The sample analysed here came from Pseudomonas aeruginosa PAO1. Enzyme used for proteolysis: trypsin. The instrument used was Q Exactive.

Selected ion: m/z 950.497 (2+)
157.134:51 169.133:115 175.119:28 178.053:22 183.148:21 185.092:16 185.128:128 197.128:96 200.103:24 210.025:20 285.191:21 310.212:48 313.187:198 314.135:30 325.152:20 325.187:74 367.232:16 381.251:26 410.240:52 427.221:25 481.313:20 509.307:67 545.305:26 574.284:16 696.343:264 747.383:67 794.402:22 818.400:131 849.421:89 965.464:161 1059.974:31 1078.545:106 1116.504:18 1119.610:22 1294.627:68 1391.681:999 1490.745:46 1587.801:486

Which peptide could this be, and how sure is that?
IAQPVPSELFGSEELQR
Match confidence: very high
Other possibilities: none

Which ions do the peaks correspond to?
mz,ion
175.119,y1
545.305,y4
818.400,y7
965.464,y8
1078.545,y9
1294.627,y11
1391.681,y12
696.343,y12++
1490.745,y13
1587.801,y14
794.402,y14++
185.128,b2
313.187,b3
410.240,b4
509.307,b5
849.421,y15-H2O++
157.134,a2
285.191,a3
481.313,a5
169.133,internal PV-CO
185.092,internal PS
197.128,internal PV
200.103,internal AQ
314.135,internal PSE
325.187,internal QPV
427.221,internal PSEL
574.284,internal PSELF

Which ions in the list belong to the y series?
y1, y4, y7, y8, y9, y11, y12, y13 and y14.

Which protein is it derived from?
Probable peptide deformylase (PA1122, Q9I4L3), residues 16 to 32.

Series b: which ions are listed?
b2, b3, b4 and b5.